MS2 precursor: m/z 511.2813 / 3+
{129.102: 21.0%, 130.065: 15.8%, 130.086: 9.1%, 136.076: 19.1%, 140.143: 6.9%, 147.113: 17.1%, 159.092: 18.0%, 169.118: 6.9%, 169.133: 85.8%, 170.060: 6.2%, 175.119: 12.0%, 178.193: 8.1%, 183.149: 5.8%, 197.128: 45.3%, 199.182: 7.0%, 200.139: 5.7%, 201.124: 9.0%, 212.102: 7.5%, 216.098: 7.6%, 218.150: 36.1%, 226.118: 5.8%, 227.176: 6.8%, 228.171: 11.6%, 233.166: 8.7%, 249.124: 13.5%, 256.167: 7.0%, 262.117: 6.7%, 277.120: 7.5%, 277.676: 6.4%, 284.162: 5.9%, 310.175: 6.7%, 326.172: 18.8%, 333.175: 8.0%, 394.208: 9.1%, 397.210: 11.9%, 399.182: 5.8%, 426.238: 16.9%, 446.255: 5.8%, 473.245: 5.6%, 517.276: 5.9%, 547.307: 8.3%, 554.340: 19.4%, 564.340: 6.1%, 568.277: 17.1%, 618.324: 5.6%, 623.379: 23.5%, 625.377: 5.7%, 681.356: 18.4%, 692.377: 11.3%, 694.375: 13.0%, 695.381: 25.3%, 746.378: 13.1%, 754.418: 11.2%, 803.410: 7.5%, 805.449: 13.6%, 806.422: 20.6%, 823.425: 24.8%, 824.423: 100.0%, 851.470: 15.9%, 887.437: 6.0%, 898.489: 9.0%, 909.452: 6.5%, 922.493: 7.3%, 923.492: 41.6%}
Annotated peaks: y1-H2O at 129.10 | y1-NH3 at 130.09 | imm Y at 136.08 | y1 at 147.11 | b2 at 212.10 | y2 at 310.18 | y3 at 397.21 | y7^2+ at 426.24 | y9^2+ at 547.31 | b5 at 568.28 | y5 at 623.38 | b6 at 681.36 | y6 at 754.42 | y7 at 851.47 | b8 at 909.45
Candidate: NPNLELPMLLSYK, 0.90
Modified residues: none; Calculated mass: 1530.8116 Da; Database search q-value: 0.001; Neutral mass: 1530.822 Da; Order not shown by the fragments: N1-P2, N3-L4

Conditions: Organism of origin: Homo sapiens. Conditions of this sample: strain: HEK-293T; material: cells; genotype: Flag empty vector; treatment: anti-Flag immunoprecipitation; time: 48 h after transfection; extract: Flag M2-agarose pull-down, SDS-PAGE. The protease used was trypsin. How were the spectra acquired? On Orbitrap Fusion Lumos, using HCD.